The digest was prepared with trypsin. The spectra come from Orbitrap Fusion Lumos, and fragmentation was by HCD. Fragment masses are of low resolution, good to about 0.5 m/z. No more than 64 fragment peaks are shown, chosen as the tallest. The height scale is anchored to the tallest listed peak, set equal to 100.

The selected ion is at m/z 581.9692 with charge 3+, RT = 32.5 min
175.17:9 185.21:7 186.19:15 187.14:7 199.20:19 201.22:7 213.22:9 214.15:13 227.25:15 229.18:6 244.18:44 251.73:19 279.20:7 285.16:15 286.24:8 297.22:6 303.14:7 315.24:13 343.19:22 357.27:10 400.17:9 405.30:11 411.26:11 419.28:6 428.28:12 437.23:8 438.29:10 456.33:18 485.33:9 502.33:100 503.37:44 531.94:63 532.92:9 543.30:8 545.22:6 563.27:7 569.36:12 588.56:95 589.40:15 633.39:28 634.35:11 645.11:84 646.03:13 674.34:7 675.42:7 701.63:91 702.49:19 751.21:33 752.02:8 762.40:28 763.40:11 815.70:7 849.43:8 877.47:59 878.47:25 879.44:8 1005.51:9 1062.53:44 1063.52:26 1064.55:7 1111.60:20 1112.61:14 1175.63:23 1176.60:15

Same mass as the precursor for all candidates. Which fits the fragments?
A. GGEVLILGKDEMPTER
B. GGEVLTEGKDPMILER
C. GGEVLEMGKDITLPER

Choice A (GGEVLILGKDEMPTER). The matched b and y ions number 22 for A, 9 for B and 9 for C.

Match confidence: 99%
Peak labels:
y1	175.17
y3	405.30
y4	502.33
y4++	251.73
y5	633.39
y6	762.40
y7	877.47
y8	1005.51
y9	1062.53
y9++	531.94
y10	1175.63
y10++	588.56
y11++	645.11
y12++	701.63
y13++	751.21
y14++	815.70
y15+++	563.27
b3	244.18
b4	343.19
b5	456.33
b6	569.36
b11	1111.60
y4-NH3	485.33
b5-H2O	438.29
a4	315.24
a5	428.28
y5 isotope	634.35
y6 isotope	763.40
y7 isotope	878.47
y9 isotope	1063.52
b11 isotope	1112.61
y10 isotope	1176.60